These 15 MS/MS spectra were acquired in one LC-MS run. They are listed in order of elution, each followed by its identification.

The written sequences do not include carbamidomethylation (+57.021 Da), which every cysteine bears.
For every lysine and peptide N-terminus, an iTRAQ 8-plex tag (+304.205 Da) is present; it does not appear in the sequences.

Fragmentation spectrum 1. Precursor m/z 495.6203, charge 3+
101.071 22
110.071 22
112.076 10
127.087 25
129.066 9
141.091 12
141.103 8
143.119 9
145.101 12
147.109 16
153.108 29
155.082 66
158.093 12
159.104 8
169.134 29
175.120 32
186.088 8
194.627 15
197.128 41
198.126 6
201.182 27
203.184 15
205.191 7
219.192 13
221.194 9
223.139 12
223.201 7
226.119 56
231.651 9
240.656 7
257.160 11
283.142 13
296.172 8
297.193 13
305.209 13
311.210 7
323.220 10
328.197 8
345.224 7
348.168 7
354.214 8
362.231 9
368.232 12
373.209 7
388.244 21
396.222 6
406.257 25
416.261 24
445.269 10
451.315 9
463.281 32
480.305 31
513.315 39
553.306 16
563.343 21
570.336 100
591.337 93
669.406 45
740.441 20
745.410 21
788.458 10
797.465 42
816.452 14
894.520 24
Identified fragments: 175.120 y1 +R | 345.224 y3 +GI | 416.261 y4 +A | 513.315 y5 +P | 257.160 y5²⁺ | 570.336 y6 +G | 669.406 y7 +V | 740.441 y8 +A | 797.465 y9 +G | 894.520 y10 +P | 406.257 b1 +T | 463.281 b2 +G | 591.337 b3 +Q | 745.410 b5 +PG | 816.452 b6 +A | 158.093 y1-NH3 | 328.197 y3-NH3 | 553.306 y6-NH3 | 445.269 b2-H2O | 563.343 a3 | 788.458 a6 | 127.087 internal PG-CO | 129.066 internal GA | 155.082 internal PG | 186.088 internal GQ | 226.119 internal QP | 283.142 internal GQP | 101.071 immonium Q
Candidate sequences:
1. TGQPGAVGPAGIR	high

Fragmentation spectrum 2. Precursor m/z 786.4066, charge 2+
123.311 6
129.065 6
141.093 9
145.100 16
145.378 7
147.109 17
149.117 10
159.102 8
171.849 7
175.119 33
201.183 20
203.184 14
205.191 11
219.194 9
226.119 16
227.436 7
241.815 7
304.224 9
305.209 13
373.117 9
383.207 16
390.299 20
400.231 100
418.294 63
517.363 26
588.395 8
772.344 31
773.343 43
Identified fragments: 175.119 y1 +R | 400.231 y3 +PQ | 772.344 y6 +PCD | 418.294 b1 +L | 517.363 b2 +V | 588.395 b3 +A | 383.207 y3-NH3 | 390.299 a1 | 226.119 internal PQ | 373.117 internal DPC | 305.209 whole tag
Candidate sequences:
1. LVAPDPCDPQR	high

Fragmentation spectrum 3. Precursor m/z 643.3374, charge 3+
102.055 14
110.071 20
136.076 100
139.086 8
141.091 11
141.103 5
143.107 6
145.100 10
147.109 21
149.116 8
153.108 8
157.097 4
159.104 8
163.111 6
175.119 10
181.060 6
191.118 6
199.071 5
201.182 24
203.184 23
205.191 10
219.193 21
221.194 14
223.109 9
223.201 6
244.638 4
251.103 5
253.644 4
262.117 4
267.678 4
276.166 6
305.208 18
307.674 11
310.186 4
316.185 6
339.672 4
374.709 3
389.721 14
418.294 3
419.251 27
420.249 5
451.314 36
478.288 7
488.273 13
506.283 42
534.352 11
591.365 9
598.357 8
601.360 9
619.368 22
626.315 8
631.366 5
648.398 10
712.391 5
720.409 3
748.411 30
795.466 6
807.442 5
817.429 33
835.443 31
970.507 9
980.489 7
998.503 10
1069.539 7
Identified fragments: 451.314 y1 +K | 598.357 y2 +M(+15.99) | 712.391 y3 +N | 419.251 b1 +N | 506.283 b2 +S | 619.368 b3 +L | 748.411 b4 +E | 835.443 b5 +S | 998.503 b6 +Y | 1069.539 b7 +A | 534.352 y2-CH4SO | 648.398 y3-CH4SO | 795.466 y4-CH4SO | 488.273 b2-H2O | 601.360 b3-H2O | 817.429 b5-H2O | 980.489 b6-H2O | 478.288 a2 | 591.365 a3 | 720.409 a4 | 807.442 a5 | 970.507 a6 | 251.103 internal SY | 262.117 internal FN | 102.055 immonium E | 136.076 immonium Y | 305.208 whole tag
Candidate sequences:
1. NSLESYAFNM(+15.99)K	high

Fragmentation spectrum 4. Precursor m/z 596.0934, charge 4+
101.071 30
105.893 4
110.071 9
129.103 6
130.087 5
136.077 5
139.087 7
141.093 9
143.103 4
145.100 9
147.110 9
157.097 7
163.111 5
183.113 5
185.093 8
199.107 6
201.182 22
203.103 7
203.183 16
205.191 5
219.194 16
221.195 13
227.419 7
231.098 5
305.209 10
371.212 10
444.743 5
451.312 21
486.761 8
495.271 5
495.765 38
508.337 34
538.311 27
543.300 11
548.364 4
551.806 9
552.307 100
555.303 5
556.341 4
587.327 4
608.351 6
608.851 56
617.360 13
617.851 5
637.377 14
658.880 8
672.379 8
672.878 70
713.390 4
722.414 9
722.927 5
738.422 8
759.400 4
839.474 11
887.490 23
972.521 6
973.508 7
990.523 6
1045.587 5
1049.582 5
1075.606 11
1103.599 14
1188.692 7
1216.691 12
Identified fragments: 451.312 y1 +K | 508.337 y2 +G | 637.377 y3 +E | 738.422 y4 +T | 839.474 y5 +T | 990.523 b7 | 495.765 b7²⁺ | 1103.599 b8 +L | 552.307 b8²⁺ | 1216.691 b9 +I | 608.851 b9²⁺ | 672.878 b10²⁺ +Q | 722.414 b11²⁺ +V | 972.521 b7-H2O | 973.508 b7-NH3 | 486.761 b7-H2O²⁺ | 543.300 b8-H2O²⁺ | 1075.606 a8 | 1188.692 a9 | 157.097 internal PS-CO | 185.093 internal PS | 203.103 internal TT | 231.098 internal TE | 101.071 immonium Q | 305.209 whole tag
Candidate sequences:
1. NRPSSGSLIQVVTTEGK	high

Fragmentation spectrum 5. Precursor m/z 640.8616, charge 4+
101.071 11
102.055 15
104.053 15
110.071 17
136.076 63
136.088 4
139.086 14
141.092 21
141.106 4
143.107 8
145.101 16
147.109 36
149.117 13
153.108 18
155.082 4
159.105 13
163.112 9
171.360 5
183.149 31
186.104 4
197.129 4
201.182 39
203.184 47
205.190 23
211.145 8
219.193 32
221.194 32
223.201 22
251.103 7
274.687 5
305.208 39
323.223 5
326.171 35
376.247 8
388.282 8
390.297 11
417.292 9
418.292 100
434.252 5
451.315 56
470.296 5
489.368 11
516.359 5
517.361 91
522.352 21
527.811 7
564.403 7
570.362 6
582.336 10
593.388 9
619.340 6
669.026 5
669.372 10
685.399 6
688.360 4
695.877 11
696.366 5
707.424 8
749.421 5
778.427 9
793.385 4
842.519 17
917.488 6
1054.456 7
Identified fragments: 451.315 y1 +K | 522.352 y2 +A | 593.388 y3 +A | 707.424 y4 +N | 570.362 y5²⁺ +K | 685.399 y7²⁺ +DD | 778.427 y9²⁺ +GE | 418.292 b1 +L | 517.361 b2 +V | 842.519 b5 +PLD | 390.297 a1 | 489.368 a2 | 326.171 internal PLD | 102.055 immonium E | 136.076 immonium Y | 305.208 whole tag
Candidate sequences:
1. LVPLDYGEDDKNAAK	high

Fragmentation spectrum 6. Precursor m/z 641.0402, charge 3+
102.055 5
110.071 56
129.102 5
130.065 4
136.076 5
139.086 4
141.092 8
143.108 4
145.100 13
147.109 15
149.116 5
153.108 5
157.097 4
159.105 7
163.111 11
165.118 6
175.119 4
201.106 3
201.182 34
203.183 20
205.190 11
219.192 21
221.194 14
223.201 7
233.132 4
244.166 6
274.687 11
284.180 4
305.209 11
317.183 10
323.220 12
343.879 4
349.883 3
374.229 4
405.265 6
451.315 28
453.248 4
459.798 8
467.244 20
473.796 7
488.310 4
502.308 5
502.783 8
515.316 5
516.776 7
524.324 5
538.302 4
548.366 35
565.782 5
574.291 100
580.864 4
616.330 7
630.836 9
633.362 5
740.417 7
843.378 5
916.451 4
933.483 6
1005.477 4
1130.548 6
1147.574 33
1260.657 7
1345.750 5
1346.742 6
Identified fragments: 451.315 y1 +K | 548.366 y2 +P | 274.687 y2²⁺ | 633.362 b3 +GRD | 317.183 b3²⁺ | 933.483 b5 +WN | 467.244 b5²⁺ | 516.776 b6²⁺ +V | 1147.574 b7 +D | 574.291 b7²⁺ | 1260.657 b8 +L | 630.836 b8²⁺ | 616.330 b3-NH3 | 916.451 b5-NH3 | 1130.548 b7-NH3 | 565.782 b7-NH3²⁺ | 305.209 whole tag
Candidate sequences:
1. GRDWNVDLIPK	high

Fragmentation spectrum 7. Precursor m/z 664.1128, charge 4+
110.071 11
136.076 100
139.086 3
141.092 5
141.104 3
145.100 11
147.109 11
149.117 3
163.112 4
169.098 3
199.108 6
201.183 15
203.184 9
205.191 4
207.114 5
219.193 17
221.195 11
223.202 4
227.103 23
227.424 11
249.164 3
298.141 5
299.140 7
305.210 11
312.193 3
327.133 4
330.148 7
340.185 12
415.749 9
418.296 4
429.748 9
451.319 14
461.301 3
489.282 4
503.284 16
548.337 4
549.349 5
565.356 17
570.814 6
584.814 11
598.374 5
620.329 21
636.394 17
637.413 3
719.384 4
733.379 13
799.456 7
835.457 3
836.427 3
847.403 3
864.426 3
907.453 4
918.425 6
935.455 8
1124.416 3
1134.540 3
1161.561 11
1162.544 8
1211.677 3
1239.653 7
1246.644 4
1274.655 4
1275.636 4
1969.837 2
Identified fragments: 451.319 y1 +K | 565.356 y2 +N | 636.394 y3 +A | 799.456 y4 +Y | 598.374 b2 +RH | 429.748 b4²⁺ +PY | 503.284 b5²⁺ +F | 584.814 b6²⁺ +Y | 1239.653 b7 +A | 620.329 b7²⁺ | 733.379 b9²⁺ +PE | 548.337 y2-NH3 | 169.098 internal AP | 199.108 internal PE-CO | 227.103 internal PE | 298.141 internal APE | 299.140 internal YY-CO | 327.133 internal YY | 340.185 internal PEL | 110.071 immonium H | 136.076 immonium Y | 305.210 whole tag
Candidate sequences:
1. RHPYFYAPELLYYANK	high

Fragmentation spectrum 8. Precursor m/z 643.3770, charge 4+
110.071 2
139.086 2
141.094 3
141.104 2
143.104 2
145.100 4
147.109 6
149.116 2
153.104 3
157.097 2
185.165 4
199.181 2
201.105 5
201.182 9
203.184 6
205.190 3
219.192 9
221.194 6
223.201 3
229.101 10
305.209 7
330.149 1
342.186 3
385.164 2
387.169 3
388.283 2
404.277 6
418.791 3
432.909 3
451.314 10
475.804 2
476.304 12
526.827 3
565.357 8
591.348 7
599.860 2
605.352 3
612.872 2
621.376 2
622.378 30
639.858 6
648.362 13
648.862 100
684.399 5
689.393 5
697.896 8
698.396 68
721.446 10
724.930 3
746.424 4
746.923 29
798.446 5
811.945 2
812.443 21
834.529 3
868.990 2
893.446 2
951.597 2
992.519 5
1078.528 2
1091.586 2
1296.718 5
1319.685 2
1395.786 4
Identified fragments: 451.314 y1 +K | 565.357 y2 +N | 622.378 y3 +G | 721.446 y4 +V | 834.529 y5 +L | 404.277 b1 +V | 418.791 b2²⁺ +K | 951.597 b3 +D | 476.304 b3²⁺ | 526.827 b4²⁺ +T | 591.348 b5²⁺ +E | 1296.718 b6 +D | 648.862 b6²⁺ | 1395.786 b7 +V | 698.396 b7²⁺ | 746.923 b8²⁺ +P | 812.443 b9²⁺ +M | 868.990 b10²⁺ +I | 605.352 y3-NH3 | 639.858 b6-H2O²⁺ | 689.393 b7-H2O²⁺ | 157.097 internal VG | 201.105 internal PM-CO | 229.101 internal PM | 305.209 whole tag
Candidate sequences:
1. VKDTEDVPMILVGNK	high

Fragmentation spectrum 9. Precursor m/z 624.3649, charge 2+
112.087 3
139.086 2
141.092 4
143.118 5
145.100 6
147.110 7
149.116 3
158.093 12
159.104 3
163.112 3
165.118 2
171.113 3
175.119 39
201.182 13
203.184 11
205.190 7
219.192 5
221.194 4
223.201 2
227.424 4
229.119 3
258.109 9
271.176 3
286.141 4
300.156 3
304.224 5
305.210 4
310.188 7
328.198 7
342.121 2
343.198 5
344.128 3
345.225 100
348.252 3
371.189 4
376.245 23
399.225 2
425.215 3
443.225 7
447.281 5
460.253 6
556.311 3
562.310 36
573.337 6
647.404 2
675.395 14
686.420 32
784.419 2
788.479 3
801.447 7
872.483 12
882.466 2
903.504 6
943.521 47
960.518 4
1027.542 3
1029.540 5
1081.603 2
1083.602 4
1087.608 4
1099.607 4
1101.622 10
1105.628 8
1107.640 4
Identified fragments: 175.119 y1 +R | 345.225 y3 +GL | 460.253 y4 +D | 573.337 y5 +I | 686.420 y6 +I | 801.447 y7 +D | 872.483 y8 +A | 376.245 b1 +A | 447.281 b2 +A | 562.310 b3 +D | 675.395 b4 +I | 788.479 b5 +I | 903.504 b6 +D | 960.518 b7 +G | 158.093 y1-NH3 | 271.176 y2-NH3 | 328.198 y3-NH3 | 443.225 y4-NH3 | 556.311 y5-NH3 | 784.419 y7-NH3 | 348.252 a1 | 647.404 a4 | 143.118 internal GL-CO | 171.113 internal GL | 229.119 internal DI | 286.141 internal IDG | 300.156 internal ADI | 399.225 internal IIDG | 112.087 immonium R-NH3 | 305.210 whole tag
Candidate sequences:
1. AADIIDGLR	high

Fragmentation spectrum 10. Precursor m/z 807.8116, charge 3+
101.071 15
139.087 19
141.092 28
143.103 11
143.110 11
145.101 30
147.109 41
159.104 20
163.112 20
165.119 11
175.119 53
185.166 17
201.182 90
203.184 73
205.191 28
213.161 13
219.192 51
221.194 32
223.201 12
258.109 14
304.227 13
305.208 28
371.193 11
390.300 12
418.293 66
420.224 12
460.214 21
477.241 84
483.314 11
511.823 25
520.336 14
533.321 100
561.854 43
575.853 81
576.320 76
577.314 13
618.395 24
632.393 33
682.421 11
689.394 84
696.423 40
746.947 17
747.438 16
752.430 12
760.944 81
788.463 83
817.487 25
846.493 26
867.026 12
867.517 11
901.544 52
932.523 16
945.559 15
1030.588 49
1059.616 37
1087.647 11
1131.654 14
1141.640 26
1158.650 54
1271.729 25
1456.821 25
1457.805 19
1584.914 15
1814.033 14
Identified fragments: 175.119 y1 +R | 420.224 y4 +GST | 477.241 y5 +G | 576.320 y6 +V | 689.394 y7 +L | 788.463 y8 +V | 901.544 y9 +I | 1030.588 y10 +E | 1158.650 y11 +Q | 1271.729 y12 +I | 1456.821 y14 +GQ | 418.293 b1 +L | 533.321 b2 +D | 483.314 b3²⁺ +K | 511.823 b4²⁺ +G | 575.853 b5²⁺ +Q | 632.393 b6²⁺ +I | 696.423 b7²⁺ +Q | 760.944 b8²⁺ +E | 817.487 b9²⁺ +I | 867.026 b10²⁺ +V | 460.214 y5-NH3 | 1141.640 y11-NH3 | 752.430 b8-NH3²⁺ | 390.300 a1 | 185.166 internal IV-CO | 213.161 internal IV | 258.109 internal QE | 371.193 internal IQE | 101.071 immonium Q
Candidate sequences:
1. LDKGQIQEIVLVGGSTR	high

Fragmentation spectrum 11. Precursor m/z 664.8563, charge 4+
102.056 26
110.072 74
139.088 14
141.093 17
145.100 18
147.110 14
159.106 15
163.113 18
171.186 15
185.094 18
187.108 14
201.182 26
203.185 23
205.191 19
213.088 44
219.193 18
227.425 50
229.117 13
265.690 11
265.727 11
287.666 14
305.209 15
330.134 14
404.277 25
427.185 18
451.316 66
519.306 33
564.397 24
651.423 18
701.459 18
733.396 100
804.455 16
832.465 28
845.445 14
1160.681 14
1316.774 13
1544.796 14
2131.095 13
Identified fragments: 451.316 y1 +K | 564.397 y2 +L | 701.459 y3 +H | 404.277 b1 +V | 519.306 b2 +D | 733.396 b4 +VD | 832.465 b5 +V | 229.117 internal VE | 102.056 immonium E | 110.072 immonium H | 305.209 whole tag
Candidate sequences:
1. VDVDVPDVDVEGPEWHLK	fairly high

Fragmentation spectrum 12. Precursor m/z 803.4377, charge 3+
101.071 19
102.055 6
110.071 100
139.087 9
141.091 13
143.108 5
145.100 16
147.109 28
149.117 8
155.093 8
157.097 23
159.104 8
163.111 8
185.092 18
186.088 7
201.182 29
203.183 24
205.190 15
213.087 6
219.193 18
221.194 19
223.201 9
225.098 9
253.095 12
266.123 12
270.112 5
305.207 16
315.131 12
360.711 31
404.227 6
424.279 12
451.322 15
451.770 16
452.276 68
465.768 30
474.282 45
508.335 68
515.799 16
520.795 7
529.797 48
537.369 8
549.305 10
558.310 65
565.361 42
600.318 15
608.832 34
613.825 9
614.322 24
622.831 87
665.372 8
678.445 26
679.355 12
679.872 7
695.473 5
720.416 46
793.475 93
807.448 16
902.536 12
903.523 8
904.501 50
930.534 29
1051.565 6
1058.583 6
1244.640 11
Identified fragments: 451.322 y1 +K | 508.335 y2 +G | 720.416 y4 +PD | 360.711 y4²⁺ | 807.448 y5 +S | 404.227 y5²⁺ | 904.501 y6 +P | 1051.565 y7 +F | 452.276 b1 +F | 565.361 b2 +L | 678.445 b3 +L | 793.475 b4 +D | 930.534 b5 +H | 465.768 b5²⁺ | 1058.583 b6 +Q | 529.797 b6²⁺ | 558.310 b7²⁺ +G | 1244.640 b8 +E | 622.831 b8²⁺ | 520.795 b6-H2O²⁺ | 549.305 b7-H2O²⁺ | 613.825 b8-H2O²⁺ | 614.322 b8-NH3²⁺ | 424.279 a1 | 537.369 a2 | 902.536 a5 | 157.097 internal PS-CO | 185.092 internal PS | 186.088 internal QG | 213.087 internal PD | 266.123 internal HQ | 101.071 immonium Q | 102.055 immonium E | 110.071 immonium H
Candidate sequences:
1. FLLDHQGELFPSPDGK	high

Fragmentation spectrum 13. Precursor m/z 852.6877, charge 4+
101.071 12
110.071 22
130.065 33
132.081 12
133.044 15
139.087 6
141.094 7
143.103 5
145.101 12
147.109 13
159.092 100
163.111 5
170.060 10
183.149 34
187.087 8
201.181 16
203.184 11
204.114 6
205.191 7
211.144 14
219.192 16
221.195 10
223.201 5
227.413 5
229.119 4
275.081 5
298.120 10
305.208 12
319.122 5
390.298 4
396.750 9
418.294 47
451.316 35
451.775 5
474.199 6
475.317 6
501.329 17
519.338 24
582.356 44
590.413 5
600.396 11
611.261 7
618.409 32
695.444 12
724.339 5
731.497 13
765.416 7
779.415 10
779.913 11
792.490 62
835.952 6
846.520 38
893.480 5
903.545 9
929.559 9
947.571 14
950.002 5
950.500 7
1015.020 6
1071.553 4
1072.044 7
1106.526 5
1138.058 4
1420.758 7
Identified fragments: 451.316 y1 +K | 582.356 y2 +M | 695.444 y3 +I | 792.490 y4 +P | 396.750 y4²⁺ | 418.294 b1 +L | 519.338 b2 +T | 618.409 b3 +V | 731.497 b4 +I | 846.520 b5 +D | 947.571 b6 +T | 1420.758 b11 | 779.415 b12²⁺ +H | 835.952 b13²⁺ +I | 950.002 b15²⁺ +NN | 1071.553 b17²⁺ +EN | 501.329 b2-H2O | 600.396 b3-H2O | 929.559 b6-H2O | 390.298 a1 | 590.413 a3 | 183.149 internal PI-CO | 211.144 internal PI | 229.119 internal ID | 275.081 internal NC | 474.199 internal PGFGD | 101.071 immonium Q | 110.071 immonium H | 133.044 immonium C(cam) | 159.092 immonium W | 779.913 b12²⁺+i | 950.500 b15²⁺+i
Candidate sequences:
1. LTVIDTPGFGDHINNENCWQPIMK	high

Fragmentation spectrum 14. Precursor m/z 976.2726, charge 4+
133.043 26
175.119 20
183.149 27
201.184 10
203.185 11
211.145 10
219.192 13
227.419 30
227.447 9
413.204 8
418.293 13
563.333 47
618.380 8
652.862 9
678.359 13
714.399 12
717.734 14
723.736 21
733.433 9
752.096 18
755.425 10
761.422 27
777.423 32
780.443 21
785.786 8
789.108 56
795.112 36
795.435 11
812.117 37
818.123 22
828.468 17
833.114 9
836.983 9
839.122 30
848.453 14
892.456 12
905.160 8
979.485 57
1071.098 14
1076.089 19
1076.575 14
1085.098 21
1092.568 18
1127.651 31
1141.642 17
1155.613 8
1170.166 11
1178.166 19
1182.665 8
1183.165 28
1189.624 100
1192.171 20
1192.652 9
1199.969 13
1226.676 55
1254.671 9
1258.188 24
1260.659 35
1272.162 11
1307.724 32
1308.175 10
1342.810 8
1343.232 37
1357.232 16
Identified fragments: 175.119 y1 +R | 563.333 y4 +FQL | 678.359 y5 +D | 777.423 y6 +V | 892.456 y7 +D | 979.485 y8 +S | 1092.568 y9 +L | 1189.624 y10 +P | 1260.659 y11 +A | 418.293 b1 +L | 733.433 b4 +TVD | 652.862 b9²⁺ | 836.983 b12²⁺ +VLR | 1085.098 b18²⁺ | 723.736 b18³⁺ | 1141.642 b19²⁺ +L | 761.422 b19³⁺ | 1192.171 b20²⁺ +T | 795.112 b20³⁺ | 1272.162 b21²⁺ +C | 848.453 b21³⁺ | 1357.232 b23²⁺ +VA | 905.160 b23³⁺ | 828.468 b12-NH3²⁺ | 1076.089 b18-H2O²⁺ | 1076.575 b18-NH3²⁺ | 1183.165 b20-H2O²⁺ | 183.149 internal PL-CO | 211.145 internal PL | 413.204 internal PLSD | 133.043 immonium C(cam)
Candidate sequences:
1. LTVDRESAQVLRPGSPASLTCVAPLSDVDFQLR	high

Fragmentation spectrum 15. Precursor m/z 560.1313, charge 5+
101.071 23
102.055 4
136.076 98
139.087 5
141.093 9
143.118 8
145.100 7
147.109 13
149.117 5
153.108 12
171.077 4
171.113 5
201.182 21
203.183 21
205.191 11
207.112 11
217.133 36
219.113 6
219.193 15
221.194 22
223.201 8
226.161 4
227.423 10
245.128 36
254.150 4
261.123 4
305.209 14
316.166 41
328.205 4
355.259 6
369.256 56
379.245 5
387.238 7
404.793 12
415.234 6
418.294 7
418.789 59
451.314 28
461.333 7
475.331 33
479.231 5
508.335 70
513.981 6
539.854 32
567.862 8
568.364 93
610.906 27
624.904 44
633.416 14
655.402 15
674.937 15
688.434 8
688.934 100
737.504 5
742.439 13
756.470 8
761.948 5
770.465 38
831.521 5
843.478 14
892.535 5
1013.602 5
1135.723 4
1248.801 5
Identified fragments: 451.314 y1 +K | 226.161 y1²⁺ | 508.335 y2 +G | 655.402 y3 +F | 328.205 y3²⁺ | 742.439 y4 +S | 843.478 y5 +T | 737.504 b1 +K | 369.256 b1²⁺ | 418.789 b2²⁺ +V | 475.331 b3²⁺ +L | 539.854 b4²⁺ +E | 1135.723 b5 +G | 568.364 b5²⁺ | 1248.801 b6 +L | 624.904 b6²⁺ | 688.934 b7²⁺ +Q | 770.465 b8²⁺ +Y | 761.948 b8-NH3²⁺ | 143.118 internal GL-CO | 171.113 internal GL | 217.133 internal PF-CO | 245.128 internal PF | 261.123 internal YP | 316.166 internal PFA | 101.071 immonium Q | 102.055 immonium E | 136.076 immonium Y | 305.209 whole tag
Candidate sequences:
1. KVLEGLQYPFAVTSFGK	high

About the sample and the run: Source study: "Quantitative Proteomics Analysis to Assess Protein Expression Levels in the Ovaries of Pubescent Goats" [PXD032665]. Sample source (organism): Capra hircus. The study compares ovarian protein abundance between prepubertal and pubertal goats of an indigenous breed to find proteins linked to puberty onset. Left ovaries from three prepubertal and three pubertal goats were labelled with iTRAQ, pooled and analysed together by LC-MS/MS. Sample conditions: strain: Anhui white goat; material: ovary; itraq mix: prepubertal and pubertal ovaries. Protease: trypsin. Instrument = Q Exactive HF.